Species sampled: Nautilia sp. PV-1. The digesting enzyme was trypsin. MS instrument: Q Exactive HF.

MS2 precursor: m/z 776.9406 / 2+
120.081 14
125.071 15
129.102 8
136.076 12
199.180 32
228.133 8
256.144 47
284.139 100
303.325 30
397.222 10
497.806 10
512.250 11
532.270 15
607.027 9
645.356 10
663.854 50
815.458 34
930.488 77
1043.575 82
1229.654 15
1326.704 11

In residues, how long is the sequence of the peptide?
Its length is 14 residues.

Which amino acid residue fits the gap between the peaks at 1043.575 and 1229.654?
The residue mass of tryptophan (W) is 186.079, which matches the gap of 186.079.

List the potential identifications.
{"LLPWIDGLIEANAK": "very high"}

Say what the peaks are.
m/z 532.270: y5
m/z 645.356: y6 +I
m/z 815.458: y8 +GL
m/z 930.488: y9 +D
m/z 1043.575: y10 +I
m/z 1229.654: y11 +W
m/z 1326.704: y12 +P
m/z 663.854: y12^2+
m/z 129.102: y1-H2O
m/z 199.180: a2
m/z 256.144: internal-PW-CO
m/z 284.139: internal-PW
m/z 397.222: internal-LPW
m/z 512.250: internal-PWID

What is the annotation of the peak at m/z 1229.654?
The signal at m/z 1229.654 corresponds to y11, namely the last 11 residues (WIDGLIEANAK), charge 1+.

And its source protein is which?
Fructose-bisphosphate aldolase (fbaA, B9L8T6, Nautilia profundicola), residues 113 to 126.